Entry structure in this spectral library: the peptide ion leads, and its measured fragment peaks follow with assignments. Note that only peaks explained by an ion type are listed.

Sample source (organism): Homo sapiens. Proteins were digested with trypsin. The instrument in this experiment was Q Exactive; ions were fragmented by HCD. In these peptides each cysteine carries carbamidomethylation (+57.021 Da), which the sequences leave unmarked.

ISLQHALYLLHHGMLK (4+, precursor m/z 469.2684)
101.071; 201 <imm. Q>
110.072; 999 <imm. H>
129.102; 314 <y1-H2O+>
130.086; 294 <y1-NH3+>
136.076; 311 <imm. Y>
147.113; 244 <y1+>
157.133; 57 <int AL-CO>
173.128; 769 <a2+>
181.108; 63 <int HA-CO>
183.113; 63 <b2-H2O+>
185.127; 74 <int AL>
195.088; 99 <int HG>
201.123; 509 <b2+>
209.103; 218 <int HA>
260.197; 122 <y2+>
275.125; 67 <int HH>
326.127; 96 <int HGM>
348.192; 70 <int ALY>
361.691; 84 <y6++>
419.238; 174 <y14++++>
439.211; 66 <int HGML>
448.260; 143 <y4+>
466.240; 59 <int SLQH>
485.249; 314 <int HALY>
585.317; 183 <y5+>
650.361; 124 <b6+>
722.380; 144 <y6+>
835.460; 84 <y7+>
926.510; 58 <b8+>
948.535; 72 <y8+>
Est. probability: 99%

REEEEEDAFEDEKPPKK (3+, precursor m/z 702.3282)
102.055; 267 <imm. E>
120.081; 853 <imm. F>
129.102; 999 <y1-H2O+>
130.086; 179 <y1-NH3+>
147.112; 251 <y1+>
226.154; 135 <int KP>
227.066; 65 <int ED-H2O>
245.076; 77 <int ED>
249.124; 80 <int FE-CO>
275.208; 27 <y2+>
277.117; 31 <int FE>
323.207; 381 <int KPP>
354.724; 37 <y6-H2O++>
372.259; 102 <y3+>
415.190; 59 <b3+>
451.304; 75 <y4-H2O+>
459.176; 28 <b7++>
469.312; 658 <y4+>
544.233; 98 <b4+>
559.299; 79 <y9++>
597.407; 59 <y5+>
673.271; 190 <b5+>
708.433; 30 <y6-H2O+>
726.446; 38 <y6+>
802.306; 53 <b6+>
841.479; 179 <y7+>
917.345; 568 <b7+>
970.521; 120 <y8+>
988.384; 425 <b8+>
1117.578; 37 <y9+>
1135.433; 100 <b9+>
Est. probability: 99%

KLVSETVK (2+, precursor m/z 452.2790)
101.108; 68 <a1+>
102.055; 464 <imm. E>
129.102; 999 <y1-H2O+>
130.086; 225 <y1-NH3+>
147.113; 281 <y1+>
246.181; 65 <y2+>
347.227; 75 <y3+>
443.765; 29 <p-NH3++>
563.304; 132 <y5+>
662.370; 261 <y6+>
775.455; 228 <y7+>
Est. probability: 99%

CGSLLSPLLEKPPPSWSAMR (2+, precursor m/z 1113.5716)
175.119; 83 <y1+>
183.149; 52 <int PL-CO>
201.122; 54 <int SL>
211.144; 87 <int PL>
218.058; 41 <b2+>
240.134; 52 <int EK-H2O>
258.143; 33 <int EK>
287.080; 106 <b3-H2O+>
298.174; 50 <int LSP>
305.090; 185 <b3+>
324.226; 59 <int PLL>
390.179; 47 <a4+>
400.164; 109 <b4-H2O+>
411.256; 49 <int LLSP>
418.174; 107 <b4+>
453.270; 92 <int PLLE>
531.255; 40 <b5+>
581.365; 100 <int PLLEK>
590.290; 32 <a6+>
600.275; 74 <b6-H2O+>
618.287; 42 <b6+>
804.927; 96 <y14++>
828.416; 52 <b8+>
834.382; 43 <y7+>
848.447; 60 <y15++>
904.977; 18 <y16++>
923.501; 25 <b9-H2O+>
931.444; 127 <y8+>
1011.461; 52 <y9-NH3+>
1028.495; 999 <y9+>
1052.527; 29 <b10-H2O+>
1105.057; 48 <p-NH3++>
1156.586; 146 <y10+>
1285.631; 112 <y11+>
1398.716; 65 <y12+>
1608.848; 185 <y14+>
1695.884; 89 <y15+>
Est. probability: 99%

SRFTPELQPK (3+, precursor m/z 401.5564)
101.071; 161 <imm. Q>
101.107; 43 <imm. K>
120.081; 603 <imm. F>
129.102; 276 <y1-H2O+>
130.086; 72 <y1-NH3+>
147.113; 184 <y1+>
181.097; 48 <int TP-H2O>
199.107; 134 <int TP>
226.154; 198 <y2-H2O+>
227.113; 512 <b2-NH3+>
242.149; 81 <int LQ>
244.140; 504 <b2+>
244.165; 999 <y2+>
286.152; 55 <b5-H2O++>
340.186; 108 <int PEL>
347.201; 65 <y6-H2O++>
354.213; 113 <y3-H2O+>
355.196; 194 <y3-NH3+>
356.204; 164 <y6++>
363.213; 123 <a3+>
391.207; 187 <b3+>
464.261; 286 <a4+>
468.244; 80 <int PELQ>
474.244; 177 <b4-H2O+>
485.307; 143 <y4+>
492.255; 453 <b4+>
596.339; 175 <y5-H2O+>
614.348; 145 <y5+>
711.400; 70 <y6+>
718.348; 77 <b6+>
Est. probability: 99%